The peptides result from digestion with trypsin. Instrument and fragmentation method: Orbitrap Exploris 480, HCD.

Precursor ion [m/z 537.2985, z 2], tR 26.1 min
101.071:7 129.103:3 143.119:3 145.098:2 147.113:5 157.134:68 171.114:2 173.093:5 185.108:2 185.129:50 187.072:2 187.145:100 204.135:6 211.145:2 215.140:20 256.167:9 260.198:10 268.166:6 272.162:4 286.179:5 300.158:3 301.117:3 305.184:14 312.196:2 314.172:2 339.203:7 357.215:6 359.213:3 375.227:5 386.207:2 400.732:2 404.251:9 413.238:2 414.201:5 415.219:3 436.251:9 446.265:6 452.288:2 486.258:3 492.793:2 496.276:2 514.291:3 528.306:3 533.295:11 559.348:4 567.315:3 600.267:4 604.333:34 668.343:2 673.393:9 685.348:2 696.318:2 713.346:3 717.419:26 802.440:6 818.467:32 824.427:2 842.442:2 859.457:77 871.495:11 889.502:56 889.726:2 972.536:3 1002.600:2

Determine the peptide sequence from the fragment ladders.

The precursor's neutral mass is 1072.582 Da, given m/z 537.2985 and charge 2+.

y series, read from the C-terminus, beginning at water plus a proton (19.018):
y1 147.113: +128.095 = K
y2 260.198: +113.085 = L/I
y3 375.227: +115.029 = D
y4 446.265: +71.038 = A
y5 559.348: +113.083 = L/I
y6 673.393: +114.045 = N
y7 802.440: +129.047 = E
y8 859.457: +57.017 = G
y9 972.536: +113.079 = L/I
MH+ exceeds the last y ion by 101.05, corresponding to T

b series, N-terminal end first, starting from the mass of a proton (1.007):
b2 215.140: +214.133 = possibly L/I + T
b3 272.162: +57.022 = G

Record: peptide TLGENLADLK, matched; mass 1072.576 Da, calculated. The ladders do not distinguish L from I.

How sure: secure
Peak labels: y1-H2O = 129.103, y1 = 147.113, a2 = 187.145, b2 = 215.140, y2 = 260.198, b3 = 272.162, int. LGE = 300.158, int. GEN = 301.117, y3-H2O = 357.215, y3 = 375.227, int. LGEN = 414.201, y4 = 446.265, y5 = 559.348, y6 = 673.393, y7 = 802.440, y8 = 859.457, y9 = 972.536
Further peaks fit a co-eluting peptide: ALATLAEVTGK/2 at m/z 537.32, with b2 = 185.129, y2 = 204.135, b3 = 256.167, y3 = 305.184, y4 = 404.251, y5 = 533.295, y6 = 604.333, y7 = 717.419, y8 = 818.467, y9 = 889.502